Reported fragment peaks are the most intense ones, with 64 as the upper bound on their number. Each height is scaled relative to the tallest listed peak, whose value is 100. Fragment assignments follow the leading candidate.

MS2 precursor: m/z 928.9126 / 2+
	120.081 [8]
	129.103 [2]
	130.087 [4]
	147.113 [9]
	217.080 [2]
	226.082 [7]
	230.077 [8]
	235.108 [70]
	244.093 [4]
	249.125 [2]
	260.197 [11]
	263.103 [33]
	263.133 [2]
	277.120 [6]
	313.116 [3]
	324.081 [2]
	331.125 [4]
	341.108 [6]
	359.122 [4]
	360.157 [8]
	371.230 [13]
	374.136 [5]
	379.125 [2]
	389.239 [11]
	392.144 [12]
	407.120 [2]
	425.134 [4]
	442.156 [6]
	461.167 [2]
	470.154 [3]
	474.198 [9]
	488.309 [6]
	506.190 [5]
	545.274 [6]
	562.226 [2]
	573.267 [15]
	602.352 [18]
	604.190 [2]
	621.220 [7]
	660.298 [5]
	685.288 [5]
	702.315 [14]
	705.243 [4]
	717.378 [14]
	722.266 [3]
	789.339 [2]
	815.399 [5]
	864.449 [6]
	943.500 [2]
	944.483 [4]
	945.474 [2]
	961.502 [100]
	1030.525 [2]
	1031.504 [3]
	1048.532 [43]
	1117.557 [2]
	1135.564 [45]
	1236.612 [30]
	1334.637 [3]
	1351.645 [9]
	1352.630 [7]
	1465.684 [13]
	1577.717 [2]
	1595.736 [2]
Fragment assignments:
120.08 imm(F)
129.10 y1-18
130.09 y1-17
147.11 y1
226.08 int(EN-18)
230.08 int(ND)
235.11 a2
244.09 int(EN)
249.13 int(FE-28)
260.20 y2
263.10 b2
277.12 int(FE)
313.12 int(NDT-18)
331.13 int(NDT)
341.11 int(END-18)
359.12 int(END)
360.16 int(PFD)
371.23 y3-18
374.14 b3-18
389.24 y3
392.14 b3
474.20 int(PFDN)
488.31 y4
506.19 b4
573.27 int(PFDNV)
602.35 y5
604.19 b5-17
621.22 b5
702.32 int(PFDNVE)
705.24 b6-17
717.38 y6
722.27 b6
864.45 y7
943.50 y8-18
944.48 y8-17
961.50 y8
1030.53 y9-18
1031.50 y9-17
1048.53 y9
1117.56 y10-18
1135.56 y10
1236.61 y11
1351.65 y12
1465.68 y13
1577.72 y14-17
Matches:
* DFENDTSSPFDNVELK, 0.99
Mass error: -0.3 ppm
Share of listed intensity explained: 91%
Bond coverage: 14 of 15
Measured neutral mass: 1855.811 Da
Residues whose order the peaks leave open: D1-F2

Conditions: The study's record names Spodoptera frugiperda and Trichoplusia ni. Experimental condition: strain: High Five; material: cells; extract: tryptic peptides, high pH reversed-phase prefractionated; method: MaxQuant Andromeda peak list, HCD FTMS. The proteins underwent trypsin digestion. Where isotope peaks gave a fragment's charge, it was converted to its singly charged m/z.